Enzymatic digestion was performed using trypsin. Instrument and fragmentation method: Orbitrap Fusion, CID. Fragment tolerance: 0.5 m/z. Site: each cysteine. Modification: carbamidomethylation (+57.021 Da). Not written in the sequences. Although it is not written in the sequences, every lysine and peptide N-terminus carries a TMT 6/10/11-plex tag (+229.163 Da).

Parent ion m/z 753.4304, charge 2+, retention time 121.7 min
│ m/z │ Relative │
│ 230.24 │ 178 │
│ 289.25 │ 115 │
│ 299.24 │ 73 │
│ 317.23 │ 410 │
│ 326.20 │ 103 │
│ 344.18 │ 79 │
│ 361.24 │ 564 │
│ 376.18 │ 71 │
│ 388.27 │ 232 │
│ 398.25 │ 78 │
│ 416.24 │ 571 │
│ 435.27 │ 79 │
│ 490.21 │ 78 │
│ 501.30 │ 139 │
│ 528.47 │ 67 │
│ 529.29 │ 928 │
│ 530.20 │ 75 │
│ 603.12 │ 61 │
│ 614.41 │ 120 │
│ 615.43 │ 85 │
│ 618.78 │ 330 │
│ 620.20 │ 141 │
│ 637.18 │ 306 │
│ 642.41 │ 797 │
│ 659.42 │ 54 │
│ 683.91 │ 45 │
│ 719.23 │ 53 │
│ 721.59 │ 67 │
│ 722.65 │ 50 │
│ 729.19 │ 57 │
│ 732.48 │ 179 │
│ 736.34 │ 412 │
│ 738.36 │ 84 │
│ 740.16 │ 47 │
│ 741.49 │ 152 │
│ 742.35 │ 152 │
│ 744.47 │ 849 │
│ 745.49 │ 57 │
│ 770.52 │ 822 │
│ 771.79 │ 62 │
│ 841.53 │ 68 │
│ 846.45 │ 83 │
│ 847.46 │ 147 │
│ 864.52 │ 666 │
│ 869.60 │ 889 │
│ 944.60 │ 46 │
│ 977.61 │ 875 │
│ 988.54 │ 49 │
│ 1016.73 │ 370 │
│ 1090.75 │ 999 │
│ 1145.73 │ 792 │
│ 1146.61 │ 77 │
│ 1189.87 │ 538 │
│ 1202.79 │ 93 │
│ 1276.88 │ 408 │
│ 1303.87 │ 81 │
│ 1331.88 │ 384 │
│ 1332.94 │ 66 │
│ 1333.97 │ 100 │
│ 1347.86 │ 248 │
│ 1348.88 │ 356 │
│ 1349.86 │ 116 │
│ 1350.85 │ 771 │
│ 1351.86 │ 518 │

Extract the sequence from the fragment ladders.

The neutral mass of the precursor (m/z 753.4304, 2+) is 1504.846 Da.

Stepping through the y ions from the C-terminus, beginning from water plus a proton (19.018):
y? 361.24: +342.22 = a gap that fits R + W (order open)
y? 490.21: +128.97 = E
y? 637.18: +146.97 = F
y? 736.34: +99.16 = V
y? 864.52: +128.18 = Q
y? 977.61: +113.09 = L/I
y? 1090.75: +113.14 = L/I
y? 1189.87: +99.12 = V
Last y -> MH+ (whole peptide): 315.98 = S with the terminal +229.16

b series | from N-terminus | start H+ (1.007):
b1 317.23: +316.22 = S with the terminal +229.16
b2 416.24: +99.01 = V
b3 529.29: +113.05 = L/I
b4 642.41: +113.12 = L/I
b5 770.52: +128.11 = Q
b6 869.60: +99.08 = V
b7 1016.73: +147.13 = F
b8 1145.73: +129.00 = E
b9 1202.79: +57.06 = G
b10 1331.88: +129.09 = E
Spacing between the final b ion and MH+ minus water: 155.96 = R

The spectrum is assigned to SVLIQVFEGER, calculated mass 1504.845 Da. The mass differences alone cannot distinguish L from I.

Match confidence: 99%
Ion assignments: a1 (289.25), b1 (317.23), y3-NH3 (344.18), y3 (361.24), a2 (388.27), b2-H2O (398.25), b2 (416.24), y4 (490.21), a3 (501.30), b3 (529.29), b3 iso1 (530.20), a4 (614.41), y5-NH3 (620.20), y5 (637.18), b4 (642.41), y6 (736.34), precursor-H2O²⁺ (744.47), b5 (770.52), a6 (841.53), y7-H2O (846.45), y7-NH3 (847.46), y7 (864.52), b6 (869.60), y8 (977.61), b7 (1016.73), y9 (1090.75), b8 (1145.73), b8 iso1 (1146.61), y10 (1189.87), b9 (1202.79), a10 (1303.87), b10 (1331.88), b10 iso1 (1332.94)